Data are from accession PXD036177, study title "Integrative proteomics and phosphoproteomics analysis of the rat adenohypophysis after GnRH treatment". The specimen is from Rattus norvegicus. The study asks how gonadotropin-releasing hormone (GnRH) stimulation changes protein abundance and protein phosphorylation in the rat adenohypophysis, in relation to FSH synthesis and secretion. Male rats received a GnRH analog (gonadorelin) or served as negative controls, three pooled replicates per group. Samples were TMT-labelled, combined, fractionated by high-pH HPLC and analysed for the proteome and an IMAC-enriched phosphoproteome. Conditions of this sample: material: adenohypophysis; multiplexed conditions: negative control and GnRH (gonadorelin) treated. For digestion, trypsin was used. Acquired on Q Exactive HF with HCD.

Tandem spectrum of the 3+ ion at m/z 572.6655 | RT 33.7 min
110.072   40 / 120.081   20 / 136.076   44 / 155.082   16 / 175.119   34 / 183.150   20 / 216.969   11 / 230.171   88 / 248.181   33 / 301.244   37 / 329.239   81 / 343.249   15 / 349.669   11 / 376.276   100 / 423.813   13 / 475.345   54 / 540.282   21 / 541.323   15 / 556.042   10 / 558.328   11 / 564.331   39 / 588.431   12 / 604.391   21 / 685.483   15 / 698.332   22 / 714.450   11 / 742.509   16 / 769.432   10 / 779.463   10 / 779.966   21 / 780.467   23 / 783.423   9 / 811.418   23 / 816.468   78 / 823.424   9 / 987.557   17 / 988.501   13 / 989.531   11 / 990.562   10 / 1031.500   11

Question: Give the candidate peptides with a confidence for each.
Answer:
1) (tmt)-HDESLYGPIVK(tmt) - almost certain

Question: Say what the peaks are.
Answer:
ion	m/z
H immonium	110.072
Y immonium	136.076
intact tag	230.171
y4^2	343.249
b4^2	349.669
y1	376.276
y2	475.345
y3	588.431
y4	685.483
b4	698.332
y5	742.509
a5	783.423
b5	811.418
b7	1031.500